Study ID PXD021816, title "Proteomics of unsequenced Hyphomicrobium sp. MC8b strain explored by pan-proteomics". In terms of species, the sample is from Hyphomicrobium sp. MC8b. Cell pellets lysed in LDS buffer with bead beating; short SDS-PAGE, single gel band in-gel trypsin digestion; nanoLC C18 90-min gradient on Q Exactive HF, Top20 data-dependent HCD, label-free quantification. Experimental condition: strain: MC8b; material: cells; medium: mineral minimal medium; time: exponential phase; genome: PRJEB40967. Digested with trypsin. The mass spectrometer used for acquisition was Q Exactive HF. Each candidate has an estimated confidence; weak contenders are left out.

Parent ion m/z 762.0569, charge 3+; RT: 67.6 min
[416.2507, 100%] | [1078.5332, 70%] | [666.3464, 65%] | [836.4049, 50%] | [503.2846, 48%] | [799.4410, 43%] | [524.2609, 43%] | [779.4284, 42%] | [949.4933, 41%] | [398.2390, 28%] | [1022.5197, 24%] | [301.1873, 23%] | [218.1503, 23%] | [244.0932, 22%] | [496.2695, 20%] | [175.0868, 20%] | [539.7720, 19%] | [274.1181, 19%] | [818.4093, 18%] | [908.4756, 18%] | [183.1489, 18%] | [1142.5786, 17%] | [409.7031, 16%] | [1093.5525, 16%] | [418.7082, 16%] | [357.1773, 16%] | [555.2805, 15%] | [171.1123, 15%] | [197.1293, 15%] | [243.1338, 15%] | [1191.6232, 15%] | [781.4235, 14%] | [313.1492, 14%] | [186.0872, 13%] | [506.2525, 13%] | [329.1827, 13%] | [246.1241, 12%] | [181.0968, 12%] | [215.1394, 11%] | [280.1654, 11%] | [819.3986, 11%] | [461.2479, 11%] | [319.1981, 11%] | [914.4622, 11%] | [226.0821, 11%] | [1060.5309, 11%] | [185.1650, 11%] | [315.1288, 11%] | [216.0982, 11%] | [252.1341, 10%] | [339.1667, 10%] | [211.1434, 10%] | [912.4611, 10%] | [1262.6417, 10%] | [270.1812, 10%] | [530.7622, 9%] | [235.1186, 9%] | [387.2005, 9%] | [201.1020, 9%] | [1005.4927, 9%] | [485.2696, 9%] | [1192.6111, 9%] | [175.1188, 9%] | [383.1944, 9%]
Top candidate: W[Oxidation]AIHPSQIELANEIYSPTAK
How sure: moderate, 70%
Peak annotations:
175.09,a1
186.09,internal AN
215.14,internal IE-28
216.10,internal SQ
218.15,y2
226.08,internal NE-18
235.12,internal HP
243.13,internal IE
244.09,internal NE
246.12,a2
274.12,b2
301.19,y3-18
313.15,internal PSQ
315.13,internal ANE
319.20,y3
329.18,internal SQI
339.17,internal NEI-18
357.18,internal NEI
387.20,b3
398.24,y4-18
409.70,b7-18^2
416.25,y4
418.71,b7^2
485.27,y5-18
496.27,a4
503.28,y5
506.25,b4-18
524.26,b4
530.76,b9-18^2
539.77,b9^2
555.28,internal PSQIE
666.35,y6
779.43,y7
818.41,b7-18
836.40,b7
908.48,y8
949.49,b8
1005.49,y9-17
1022.52,y9
1060.53,b9-18
1078.53,b9
1093.55,y10
1142.58,precursor^2
1191.62,b10
1262.64,b11